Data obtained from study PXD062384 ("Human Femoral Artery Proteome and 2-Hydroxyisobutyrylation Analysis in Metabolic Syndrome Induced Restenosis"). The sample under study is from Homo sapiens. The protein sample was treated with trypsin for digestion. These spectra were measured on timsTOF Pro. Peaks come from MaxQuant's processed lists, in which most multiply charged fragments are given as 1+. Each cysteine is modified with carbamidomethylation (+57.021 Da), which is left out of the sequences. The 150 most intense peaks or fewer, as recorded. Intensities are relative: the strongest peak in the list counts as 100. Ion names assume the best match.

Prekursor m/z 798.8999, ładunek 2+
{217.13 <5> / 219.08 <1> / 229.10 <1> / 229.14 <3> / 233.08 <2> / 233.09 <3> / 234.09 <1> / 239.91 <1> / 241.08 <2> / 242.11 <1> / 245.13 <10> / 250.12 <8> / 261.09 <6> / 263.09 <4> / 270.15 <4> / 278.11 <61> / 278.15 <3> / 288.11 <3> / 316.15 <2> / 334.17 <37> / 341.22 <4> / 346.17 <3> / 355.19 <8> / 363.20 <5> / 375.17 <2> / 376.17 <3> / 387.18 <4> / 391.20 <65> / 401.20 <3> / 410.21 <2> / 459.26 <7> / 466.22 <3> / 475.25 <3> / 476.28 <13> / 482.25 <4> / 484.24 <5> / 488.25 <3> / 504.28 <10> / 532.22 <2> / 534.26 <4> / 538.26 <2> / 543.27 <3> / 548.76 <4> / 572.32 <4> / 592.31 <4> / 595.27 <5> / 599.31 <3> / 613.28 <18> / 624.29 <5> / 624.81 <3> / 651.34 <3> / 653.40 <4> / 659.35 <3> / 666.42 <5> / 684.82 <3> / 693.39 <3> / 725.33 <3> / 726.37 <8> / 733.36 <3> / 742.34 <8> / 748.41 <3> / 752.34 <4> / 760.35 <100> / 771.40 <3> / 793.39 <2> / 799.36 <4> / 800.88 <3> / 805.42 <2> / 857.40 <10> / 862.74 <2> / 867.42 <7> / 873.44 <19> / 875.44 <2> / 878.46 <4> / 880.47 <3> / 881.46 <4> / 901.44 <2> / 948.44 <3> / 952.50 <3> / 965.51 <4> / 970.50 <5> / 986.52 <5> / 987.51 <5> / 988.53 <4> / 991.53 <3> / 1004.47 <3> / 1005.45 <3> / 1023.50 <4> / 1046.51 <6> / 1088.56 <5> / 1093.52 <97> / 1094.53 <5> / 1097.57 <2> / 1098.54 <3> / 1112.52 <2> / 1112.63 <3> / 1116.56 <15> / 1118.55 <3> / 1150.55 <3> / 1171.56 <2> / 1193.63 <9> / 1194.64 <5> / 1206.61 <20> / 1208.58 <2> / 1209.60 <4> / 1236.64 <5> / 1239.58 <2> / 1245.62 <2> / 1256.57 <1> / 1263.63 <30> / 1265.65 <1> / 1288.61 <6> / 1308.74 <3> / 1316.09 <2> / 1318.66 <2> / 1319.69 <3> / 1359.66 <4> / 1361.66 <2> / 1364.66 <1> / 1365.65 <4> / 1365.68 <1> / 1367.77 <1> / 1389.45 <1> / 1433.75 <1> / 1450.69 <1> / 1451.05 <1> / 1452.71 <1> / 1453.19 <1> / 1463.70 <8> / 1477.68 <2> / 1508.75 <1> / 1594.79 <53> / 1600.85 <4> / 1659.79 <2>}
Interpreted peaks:
y3 +PFA: 334.17
y7: 867.42
y9 +PE: 1093.52
y10 +L: 1206.61
y11 +I: 1319.69
y12 +N: 1433.75
b2 +YN: 278.11
b3 +I: 391.20
b4 +L: 504.28
b8: 987.51
b9 +E: 1116.56
b10 +F: 1263.63
y9-18^2+: 538.26
y11-18^2+: 651.34
b2-17: 261.09
b8-17: 970.50
b9-18: 1098.54
b10-18: 1245.62
a2: 250.12
a3: 363.20
a4: 476.28
a9: 1088.56
int FP-28: 217.13
int FP: 245.13
int PEK: 355.19
int PEKE: 484.24
int KEEF: 534.26
int PEKEE: 613.28
int PEKEEF: 760.35
y9 isotope: 1094.53
Peptide: YNILPEKEEFPFA 99%
Modified residues: none; Calculated monoisotopic mass: 1595.7872 Da; Precursor error: -1.2 ppm; Explained intensity: 59%; Backbone bonds with an ion: 8 of 12; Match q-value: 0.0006; Termini: one end was not made by the enzyme